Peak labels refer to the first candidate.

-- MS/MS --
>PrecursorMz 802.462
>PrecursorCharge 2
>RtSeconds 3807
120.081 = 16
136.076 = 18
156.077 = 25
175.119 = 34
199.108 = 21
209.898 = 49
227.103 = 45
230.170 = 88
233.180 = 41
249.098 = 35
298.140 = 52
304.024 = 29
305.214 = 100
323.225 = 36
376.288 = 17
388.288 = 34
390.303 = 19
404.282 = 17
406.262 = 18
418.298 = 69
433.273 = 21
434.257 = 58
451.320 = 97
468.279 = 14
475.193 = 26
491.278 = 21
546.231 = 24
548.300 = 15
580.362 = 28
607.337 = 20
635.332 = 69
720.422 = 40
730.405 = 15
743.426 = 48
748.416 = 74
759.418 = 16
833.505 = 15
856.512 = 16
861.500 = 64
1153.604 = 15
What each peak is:
y1 +K[TMTpro]	451.320
y2 +E	580.362
y3 +Y	743.426
y4 +I	856.512
b1 +[TMTpro]-E	434.257
b2 +G	491.278
b3 +G	548.300
b4 +S	635.332
b5 +L	748.416
b6 +I	861.500
b8 +YE	1153.604
b5-H2O	730.405
a1	406.262
a4	607.337
a5	720.422
a6	833.505
immonium Y	136.076
cleaved tag	305.214
Call: [TMTpro]-EGGSLIYEK[TMTpro], probability 0.99
Chemical formula: C60[13C]14H120N12[15N]4O22; Monoisotopic mass: 1602.9114 Da; Cleavages seen: 8 of 8; From protein: Sodium-coupled neutral amino acid transporter 4 (Slc38a4, Q9EQ25); Measured neutral mass: 1602.909 Da; Residues whose order the peaks leave open: none

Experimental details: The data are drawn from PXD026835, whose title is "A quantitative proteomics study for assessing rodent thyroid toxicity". The sample material stems from Rattus norvegicus. Experimental condition: strain: Wistar (RjHan:WI), male; material: liver; fraction: 2. The enzyme used for digestion was trypsin. The measurements used Q Exactive HF as the mass spectrometer and HCD for fragmentation.